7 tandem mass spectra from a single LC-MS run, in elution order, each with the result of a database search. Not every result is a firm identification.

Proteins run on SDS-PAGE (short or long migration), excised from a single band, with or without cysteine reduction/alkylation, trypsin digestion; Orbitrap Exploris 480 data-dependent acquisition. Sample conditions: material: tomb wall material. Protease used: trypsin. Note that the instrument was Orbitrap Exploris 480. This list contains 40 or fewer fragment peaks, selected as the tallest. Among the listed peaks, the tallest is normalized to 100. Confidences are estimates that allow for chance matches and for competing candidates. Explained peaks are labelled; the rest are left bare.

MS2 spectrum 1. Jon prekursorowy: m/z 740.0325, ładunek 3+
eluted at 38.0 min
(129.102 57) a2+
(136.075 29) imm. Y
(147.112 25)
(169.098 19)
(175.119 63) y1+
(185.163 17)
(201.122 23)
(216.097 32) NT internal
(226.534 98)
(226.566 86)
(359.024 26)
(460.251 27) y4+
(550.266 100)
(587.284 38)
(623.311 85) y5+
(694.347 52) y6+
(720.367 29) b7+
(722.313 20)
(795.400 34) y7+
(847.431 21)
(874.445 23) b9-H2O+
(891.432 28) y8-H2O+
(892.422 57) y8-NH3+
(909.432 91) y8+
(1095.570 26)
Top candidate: VGTPHEVATETSVNTAYGVER as its M+1 isotope (confidence 0.90)
Modifications: none; Intensity explained: 55%; Bond coverage: 7 of 20

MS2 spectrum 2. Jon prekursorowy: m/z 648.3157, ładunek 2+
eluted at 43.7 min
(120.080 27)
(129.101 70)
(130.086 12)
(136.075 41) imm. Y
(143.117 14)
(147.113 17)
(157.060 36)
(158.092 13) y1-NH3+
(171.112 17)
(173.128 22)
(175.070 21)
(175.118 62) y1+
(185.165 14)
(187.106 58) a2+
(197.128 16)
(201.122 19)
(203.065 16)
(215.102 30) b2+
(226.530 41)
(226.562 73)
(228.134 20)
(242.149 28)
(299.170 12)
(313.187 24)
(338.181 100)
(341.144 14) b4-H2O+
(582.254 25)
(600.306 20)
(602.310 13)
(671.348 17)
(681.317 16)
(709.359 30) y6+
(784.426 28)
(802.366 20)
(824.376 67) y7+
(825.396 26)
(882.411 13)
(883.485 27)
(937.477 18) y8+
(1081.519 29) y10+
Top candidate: DVGSLN[Deamidated]GTYVNR (confidence 0.85)
Modifications: deamidation on N6; Intensity explained: 31%; Bond coverage: 5 of 11

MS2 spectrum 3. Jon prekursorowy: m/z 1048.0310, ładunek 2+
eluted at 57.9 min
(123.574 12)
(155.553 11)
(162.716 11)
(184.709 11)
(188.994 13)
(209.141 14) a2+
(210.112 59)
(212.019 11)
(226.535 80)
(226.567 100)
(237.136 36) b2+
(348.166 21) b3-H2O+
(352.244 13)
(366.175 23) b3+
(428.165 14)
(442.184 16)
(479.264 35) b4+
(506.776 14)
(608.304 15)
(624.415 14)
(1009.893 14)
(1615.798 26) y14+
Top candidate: HVEIPEQVVQVNDDVM[Oxidation]VK as its M+1 isotope (confidence 0.60)

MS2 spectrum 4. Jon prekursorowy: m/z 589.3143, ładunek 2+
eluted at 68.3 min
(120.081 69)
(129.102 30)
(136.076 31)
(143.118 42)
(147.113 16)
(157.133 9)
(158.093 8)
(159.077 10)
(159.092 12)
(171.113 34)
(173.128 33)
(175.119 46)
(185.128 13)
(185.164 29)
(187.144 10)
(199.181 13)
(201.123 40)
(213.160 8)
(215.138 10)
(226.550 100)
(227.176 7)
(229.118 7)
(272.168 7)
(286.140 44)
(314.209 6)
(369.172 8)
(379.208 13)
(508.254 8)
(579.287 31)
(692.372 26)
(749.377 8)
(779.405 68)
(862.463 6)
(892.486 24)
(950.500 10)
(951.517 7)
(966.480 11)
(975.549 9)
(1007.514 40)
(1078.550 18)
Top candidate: unknown

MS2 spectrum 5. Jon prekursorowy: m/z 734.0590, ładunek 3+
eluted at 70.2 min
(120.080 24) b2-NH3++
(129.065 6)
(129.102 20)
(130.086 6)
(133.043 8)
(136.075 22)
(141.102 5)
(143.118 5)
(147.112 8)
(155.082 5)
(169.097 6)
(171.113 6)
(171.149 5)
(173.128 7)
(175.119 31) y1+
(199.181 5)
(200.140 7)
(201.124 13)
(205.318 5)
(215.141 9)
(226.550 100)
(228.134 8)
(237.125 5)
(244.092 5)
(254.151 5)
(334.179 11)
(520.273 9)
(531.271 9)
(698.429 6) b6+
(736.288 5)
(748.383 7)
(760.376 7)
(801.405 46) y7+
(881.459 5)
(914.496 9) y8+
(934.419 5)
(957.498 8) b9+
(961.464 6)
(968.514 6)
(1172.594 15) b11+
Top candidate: RVTVIESGDTNLLPSDLVDR as its M+1 isotope (confidence 0.90)
Modifications: none; Intensity explained: 29%; Bond coverage: 6 of 19

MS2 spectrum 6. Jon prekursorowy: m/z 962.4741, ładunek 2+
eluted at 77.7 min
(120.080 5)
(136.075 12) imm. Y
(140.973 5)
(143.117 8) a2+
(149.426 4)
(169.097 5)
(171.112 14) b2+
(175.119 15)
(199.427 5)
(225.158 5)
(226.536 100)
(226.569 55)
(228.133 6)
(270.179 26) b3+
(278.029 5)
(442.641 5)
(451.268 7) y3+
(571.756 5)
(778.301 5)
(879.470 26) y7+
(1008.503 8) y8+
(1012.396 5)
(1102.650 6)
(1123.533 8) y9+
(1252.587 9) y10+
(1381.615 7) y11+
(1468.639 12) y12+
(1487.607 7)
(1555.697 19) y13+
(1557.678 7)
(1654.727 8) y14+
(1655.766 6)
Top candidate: GLVVSSEEDEPVTMYVR[Methyl] (confidence 0.20); else GLVVSSEEDE[Methyl]PVTMYVR (confidence 0.10)
Same sequence; the site is what is uncertain.

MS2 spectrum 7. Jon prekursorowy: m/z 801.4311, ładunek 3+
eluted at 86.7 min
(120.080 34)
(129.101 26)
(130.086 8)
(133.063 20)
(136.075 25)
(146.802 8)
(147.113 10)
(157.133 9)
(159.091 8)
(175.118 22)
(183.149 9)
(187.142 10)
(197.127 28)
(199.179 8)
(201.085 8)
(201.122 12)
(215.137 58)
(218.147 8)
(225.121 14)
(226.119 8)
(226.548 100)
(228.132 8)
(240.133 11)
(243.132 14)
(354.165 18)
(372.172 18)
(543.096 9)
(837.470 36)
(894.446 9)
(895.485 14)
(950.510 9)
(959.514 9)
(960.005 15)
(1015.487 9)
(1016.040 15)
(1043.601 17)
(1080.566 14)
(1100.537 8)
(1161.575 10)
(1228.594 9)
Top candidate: no confident match